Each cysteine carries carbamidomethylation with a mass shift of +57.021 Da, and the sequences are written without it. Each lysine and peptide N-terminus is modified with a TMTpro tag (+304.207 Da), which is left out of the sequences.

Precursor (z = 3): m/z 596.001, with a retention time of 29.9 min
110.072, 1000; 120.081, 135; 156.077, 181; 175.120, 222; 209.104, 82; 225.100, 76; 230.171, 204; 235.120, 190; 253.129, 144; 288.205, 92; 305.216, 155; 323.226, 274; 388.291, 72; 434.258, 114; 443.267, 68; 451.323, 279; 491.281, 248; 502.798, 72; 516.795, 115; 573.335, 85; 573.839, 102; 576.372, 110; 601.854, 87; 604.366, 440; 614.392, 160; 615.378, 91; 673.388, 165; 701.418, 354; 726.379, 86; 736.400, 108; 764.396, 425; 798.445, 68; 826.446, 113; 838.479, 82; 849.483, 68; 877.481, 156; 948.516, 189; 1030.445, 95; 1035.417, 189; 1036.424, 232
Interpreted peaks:
- 451.323: y1 +K
- 614.392: y2 +Y
- 701.418: y3 +S
- 838.479: y4 +H
- 434.258: b1 +E
- 491.281: b2 +G
- 604.366: b3 +I
- 764.396: b4 +C
- 877.481: b5 +I
- 948.516: b6 +A
- 502.798: y6-18^2
- 576.372: a3
- 736.400: a4
- 849.483: a5
- 209.104: internal AH
- 225.100: internal HS
- 110.072: immonium H
- 305.216: intact tag
Assignment: EGICIAHSYK
Chance of being right: 0.99
Also possible: none
Monoisotopic mass: 1784.9740 Da
Cleavages seen: 9 of 9
From protein: Metabotropic glutamate receptor 5 (Grm5, Q3UVX5)
Position in protein: 237-246
Species: Mus musculus
Stretches of unproven order: none

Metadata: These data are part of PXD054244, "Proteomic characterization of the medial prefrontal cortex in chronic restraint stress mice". The sample was sourced from Mus musculus. Proteolysis was carried out with trypsin. The spectra were recorded on Orbitrap Fusion Lumos.